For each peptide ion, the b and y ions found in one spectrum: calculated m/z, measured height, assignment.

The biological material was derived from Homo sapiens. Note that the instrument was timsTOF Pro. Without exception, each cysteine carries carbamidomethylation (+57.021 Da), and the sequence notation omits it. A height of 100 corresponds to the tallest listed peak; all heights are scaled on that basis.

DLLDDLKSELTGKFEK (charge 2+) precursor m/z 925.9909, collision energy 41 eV
342.202 55 b3
423.224 76 y3
457.229 100 b4
551.319 77 y4
572.256 37 b5
608.340 37 y5
685.340 58 b6
709.388 22 y6
822.472 27 y7
900.467 24 b8
951.515 32 y8
1038.547 26 y9
1166.642 11 y10
1243.642 27 b11
1279.726 45 y11

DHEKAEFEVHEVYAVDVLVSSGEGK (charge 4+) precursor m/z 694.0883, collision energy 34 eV
204.134 45 y2
239.119 50 y5++
390.198 73 y4
477.230 70 y5
510.231 72 b4
564.262 95 y6
663.331 88 y7
676.299 72 b11++
725.833 98 b12++
776.399 33 y15++
776.415 77 y8
842.884 47 b14++
857.379 39 b7
949.931 100 b16++
999.466 70 b17++
1085.490 59 b9
1222.549 52 b10

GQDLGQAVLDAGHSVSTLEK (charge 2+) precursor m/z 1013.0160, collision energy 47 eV
276.155 82 y2
301.114 91 b3
389.239 33 y3
414.198 54 b4
471.220 53 b5
490.287 52 y4
577.319 92 y5
599.278 34 b6
670.315 87 b7
676.388 81 y6
763.420 100 y7
769.384 33 b8
882.468 13 b9
900.479 62 y8
957.500 30 y9
997.495 13 b10
1028.537 29 y10
1068.532 35 b11
1256.648 54 y12
1262.612 44 b13
1355.717 29 y13
1426.754 13 y14
1448.713 32 b15
1611.834 43 y16

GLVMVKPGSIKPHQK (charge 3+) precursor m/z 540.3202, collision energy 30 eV
270.181 27 b3
401.222 30 b4
412.230 29 y3
419.251 40 y7++
496.288 74 y9++
500.290 7 b5
509.283 37 y4
560.335 53 y10++
609.870 36 y11++
637.378 50 y5
675.390 25 y12++
724.924 54 y13++
725.438 57 b7
750.462 41 y6
837.494 6 y7
869.491 13 b9
894.516 27 y8
991.568 100 y9
1119.663 7 y10

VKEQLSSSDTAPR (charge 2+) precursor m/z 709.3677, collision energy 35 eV
272.172 100 y2
485.272 41 b4
598.356 35 b5
646.315 38 y6
733.348 30 y7
820.380 74 y8
933.464 90 y9
974.479 74 b9
1061.522 19 y10
1146.564 17 b11
1190.565 32 y11

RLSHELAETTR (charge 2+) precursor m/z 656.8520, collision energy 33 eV
276.167 100 y2
357.224 24 b3
494.283 66 b4
506.257 22 y4
577.294 45 y5
623.326 54 b5
690.378 51 y6
819.421 24 y7
956.480 12 y8
1138.585 36 b10
1156.596 30 y10

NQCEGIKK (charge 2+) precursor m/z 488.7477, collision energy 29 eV
243.109 68 b2
275.208 75 y2
403.139 10 b3
445.313 32 y4
532.182 59 b4
574.356 100 y5
589.203 24 b5
734.387 83 y6
862.445 21 y7

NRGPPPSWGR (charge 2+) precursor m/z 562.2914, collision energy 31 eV
271.151 87 b2
328.173 57 b3
425.226 35 b4
505.252 65 y4
522.278 51 b5
602.305 53 y5
699.357 100 y6
706.363 85 b7
796.410 84 y7
853.432 95 y8
892.442 58 b8
949.464 54 b9

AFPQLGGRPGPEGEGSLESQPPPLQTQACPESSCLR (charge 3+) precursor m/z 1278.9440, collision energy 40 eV
444.224 74 b4
535.266 33 y4
557.308 36 b5
614.330 34 b6
827.452 30 b8
848.393 14 y7
920.938 100 y16++
984.967 80 y17++
1008.424 30 y8
1207.622 61 b12
1221.573 64 y22++